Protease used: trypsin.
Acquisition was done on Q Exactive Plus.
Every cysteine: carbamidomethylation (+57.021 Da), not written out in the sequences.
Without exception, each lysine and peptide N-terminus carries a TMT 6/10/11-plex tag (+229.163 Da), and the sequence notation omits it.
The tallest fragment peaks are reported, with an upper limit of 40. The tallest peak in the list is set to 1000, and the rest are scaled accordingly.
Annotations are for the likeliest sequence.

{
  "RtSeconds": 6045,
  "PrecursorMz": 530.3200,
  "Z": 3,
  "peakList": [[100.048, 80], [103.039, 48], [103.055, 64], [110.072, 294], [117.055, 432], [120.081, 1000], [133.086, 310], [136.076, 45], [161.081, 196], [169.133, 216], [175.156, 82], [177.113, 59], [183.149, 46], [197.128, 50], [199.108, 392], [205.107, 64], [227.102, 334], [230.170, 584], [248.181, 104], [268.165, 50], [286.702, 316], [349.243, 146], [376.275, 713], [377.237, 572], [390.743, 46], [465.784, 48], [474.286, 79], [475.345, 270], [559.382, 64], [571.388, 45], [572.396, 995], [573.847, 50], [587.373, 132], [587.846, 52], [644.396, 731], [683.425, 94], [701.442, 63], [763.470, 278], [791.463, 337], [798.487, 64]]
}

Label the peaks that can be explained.
376.275: y1
475.345: y2
572.396: y3
286.702: y3^2
701.442: y4
798.487: y5
377.237: b1
474.286: b2
587.373: b3
644.396: b4
791.463: b5
683.425: y4-H2O
390.743: y5-H2O^2
349.243: a1
559.382: a3
763.470: a5
169.133: internal-PV-CO
197.128: internal-PV
199.108: internal-PE-CO
227.102: internal-PE
268.165: internal-PLG
120.081: imm. F
230.170: whole tag

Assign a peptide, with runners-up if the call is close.
FPLGFPEPVK
How sure: 99%